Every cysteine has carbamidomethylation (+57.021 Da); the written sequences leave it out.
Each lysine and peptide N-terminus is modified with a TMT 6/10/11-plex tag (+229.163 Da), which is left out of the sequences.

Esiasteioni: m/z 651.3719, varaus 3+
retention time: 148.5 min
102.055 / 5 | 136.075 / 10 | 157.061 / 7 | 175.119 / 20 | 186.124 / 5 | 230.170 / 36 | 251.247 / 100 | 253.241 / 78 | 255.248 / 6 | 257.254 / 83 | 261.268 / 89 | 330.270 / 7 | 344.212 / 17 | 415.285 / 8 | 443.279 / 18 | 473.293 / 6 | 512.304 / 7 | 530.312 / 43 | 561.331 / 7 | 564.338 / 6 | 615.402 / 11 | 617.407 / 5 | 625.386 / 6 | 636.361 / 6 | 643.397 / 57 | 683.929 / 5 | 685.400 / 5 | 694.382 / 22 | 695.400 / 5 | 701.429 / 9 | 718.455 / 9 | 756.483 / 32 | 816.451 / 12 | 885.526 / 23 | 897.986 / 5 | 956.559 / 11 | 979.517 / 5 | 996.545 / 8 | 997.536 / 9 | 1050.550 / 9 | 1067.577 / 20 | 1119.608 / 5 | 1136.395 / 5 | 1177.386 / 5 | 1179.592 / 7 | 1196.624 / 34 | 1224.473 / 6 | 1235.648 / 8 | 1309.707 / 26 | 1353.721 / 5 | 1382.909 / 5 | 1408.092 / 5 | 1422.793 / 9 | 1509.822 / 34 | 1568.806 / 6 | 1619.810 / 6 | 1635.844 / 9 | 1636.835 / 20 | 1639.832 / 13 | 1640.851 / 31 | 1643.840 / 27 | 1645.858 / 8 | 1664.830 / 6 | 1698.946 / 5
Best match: NVSLLEAYDKWR - secure
Formula: C84[13C]8H144N20[15N]2O24
Theoretical neutral mass: 1951.0933 Da
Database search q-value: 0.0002
Protein match: dihydropyrimidinase (MGAL_10B083983, A0A8B6H9E3)
Peak identities: imm. E = 102.055, imm. Y = 136.075, y1 = 175.119, cleaved tag = 230.170, b1 = 344.212, a2 = 415.285, b2 = 443.279, b3-H2O = 512.304, b3 = 530.312, a4 = 615.402, b4-H2O = 625.386, b4 = 643.397, y3-NH3 = 701.429, y3 = 718.455, b5 = 756.483, y4-NH3 = 816.451, b6 = 885.526, b7 = 956.559, y5-NH3 = 979.517, y5 = 996.545, y6-NH3 = 1050.550, y6 = 1067.577, y7-NH3 = 1179.592, y7 = 1196.624, y8 = 1309.707, y9 = 1422.793, y10 = 1509.822

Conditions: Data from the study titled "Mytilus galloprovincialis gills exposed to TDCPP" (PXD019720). In terms of species, the sample is from Mytilus galloprovincialis. Enzyme: trypsin. The spectra were recorded on LTQ Orbitrap Elite.